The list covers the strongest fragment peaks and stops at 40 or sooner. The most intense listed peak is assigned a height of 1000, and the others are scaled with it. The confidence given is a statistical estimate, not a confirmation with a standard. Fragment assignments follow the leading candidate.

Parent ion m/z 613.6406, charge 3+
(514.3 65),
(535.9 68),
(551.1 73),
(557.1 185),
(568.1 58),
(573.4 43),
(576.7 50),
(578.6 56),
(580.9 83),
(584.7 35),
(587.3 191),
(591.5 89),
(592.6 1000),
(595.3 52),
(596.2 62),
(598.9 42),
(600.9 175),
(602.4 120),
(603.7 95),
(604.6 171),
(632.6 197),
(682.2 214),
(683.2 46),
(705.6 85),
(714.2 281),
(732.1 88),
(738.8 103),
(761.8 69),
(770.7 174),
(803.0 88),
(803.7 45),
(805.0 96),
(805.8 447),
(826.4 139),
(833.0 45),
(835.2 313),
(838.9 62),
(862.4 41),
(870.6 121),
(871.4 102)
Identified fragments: 835.2 y12++, 714.2 y10++, 632.6 y9++, 770.7 y11++, 870.6 y13++, 580.9 y13+++, 568.1 y8++, 833.0 b13++, 573.4 y4
Proposed sequence: VAELYEEEM[Oxidation]RELRR
Posterior probability: 0.99
Chemical formula: C77H127N23O27S; Calculated mass: 1837.8992 Da; Precursor mass error: +0.4 ppm; Matched intensity: 24%; Bonds covered: 8 of 13; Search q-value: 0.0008; From protein: Desmin (Des, P31001); Protein positions: 150-163; Protein's organism: Mus musculus

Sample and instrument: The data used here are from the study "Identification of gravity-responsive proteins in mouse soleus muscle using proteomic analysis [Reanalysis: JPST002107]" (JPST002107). Source species: Mus musculus. Recorded for this sample: strain: C57BL/6J; material: soleus muscle; treatment: hindlimb unloading. Cleaved with trypsin. What were the spectra measured on? LTQ Orbitrap Elite. Fragment masses are of low resolution, good to about 0.5 m/z.